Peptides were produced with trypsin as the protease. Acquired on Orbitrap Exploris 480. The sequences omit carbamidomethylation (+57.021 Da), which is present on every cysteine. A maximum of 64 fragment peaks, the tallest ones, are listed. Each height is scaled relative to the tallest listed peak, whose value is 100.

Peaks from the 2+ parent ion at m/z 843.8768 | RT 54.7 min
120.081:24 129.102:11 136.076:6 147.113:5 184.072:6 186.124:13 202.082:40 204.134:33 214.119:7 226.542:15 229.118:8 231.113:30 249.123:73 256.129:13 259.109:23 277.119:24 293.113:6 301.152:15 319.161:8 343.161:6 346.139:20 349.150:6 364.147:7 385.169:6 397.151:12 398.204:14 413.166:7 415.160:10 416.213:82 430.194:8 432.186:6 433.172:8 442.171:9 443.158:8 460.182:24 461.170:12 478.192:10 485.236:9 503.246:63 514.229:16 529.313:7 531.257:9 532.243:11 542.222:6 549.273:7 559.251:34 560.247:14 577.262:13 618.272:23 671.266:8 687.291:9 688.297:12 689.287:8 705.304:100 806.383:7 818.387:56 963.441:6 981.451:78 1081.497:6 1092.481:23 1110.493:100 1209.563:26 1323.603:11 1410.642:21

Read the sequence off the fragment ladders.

The precursor appears at m/z 843.8768 with charge 2+; its neutral mass is 1685.739 Da.

Stepping through the y ions from the C-terminus, beginning from water plus a proton (19.018):
y1 147.113: +128.095 = K
y2 204.134: +57.021 = G
y3 319.161: +115.027 = D
y4 416.213: +97.052 = P
y5 503.246: +87.033 = S
y6 618.272: +115.026 = D
y7 705.304: +87.032 = S
y8 818.387: +113.083 = L/I
y9 981.451: +163.064 = Y
y10 1110.493: +129.042 = E
y11 1209.563: +99.070 = V
y12 1323.603: +114.040 = N
y13 1410.642: +87.039 = S
MH+ minus the last y ion: 276.10 = perhaps E + F (order unknown)

b ladder, read from the N-terminal end, beginning with a proton (1.007):
b2 277.119: +276.112 = perhaps E + F (order unknown)
b3 364.147: +87.028 = S
b4 478.192: +114.045 = N
b5 577.262: +99.070 = V

Putting the steps together: {276.112}SNVEYLSDSPDGK. This is not a full sequence. Read L as L or I.

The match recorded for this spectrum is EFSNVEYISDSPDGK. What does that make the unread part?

EF weighs 276.111, for the gap of 276.112.
Its calculated mass is 1685.742 Da, and the precursor gives 1685.739.

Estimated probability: 0.99
What each peak is: 1110.493 = y10, 705.304 = y7, 416.213 = y4, 981.451 = y9, 249.123 = a2, 503.246 = y5, 818.387 = y8, 202.082 = int. SN, 559.251 = b5-H2O, 204.134 = y2, 1209.563 = y11, 120.081 = Imm-F, 277.119 = b2, 460.182 = b4-H2O, 259.109 = b2-H2O, 1092.481 = y10-H2O, 618.272 = y6, 1410.642 = y13, 346.139 = b3-H2O, 301.152 = y3-H2O, 398.204 = y4-H2O, 186.124 = y2-H2O, 577.262 = b5, 461.170 = b4-NH3, 688.297 = b6-H2O, 129.102 = y1-H2O, 1323.603 = y12, 478.192 = b4, 687.291 = y7-H2O, 485.236 = y5-H2O, 319.161 = y3, 430.194 = int. SNVE, 229.118 = int. VE, 214.119 = int. NV, 364.147 = b3, 136.076 = Imm-Y, 349.150 = int. FSN, 184.072 = int. SN-H2O, 963.441 = y9-H2O, 343.161 = int. NVE, 293.113 = int. EY, 147.113 = y1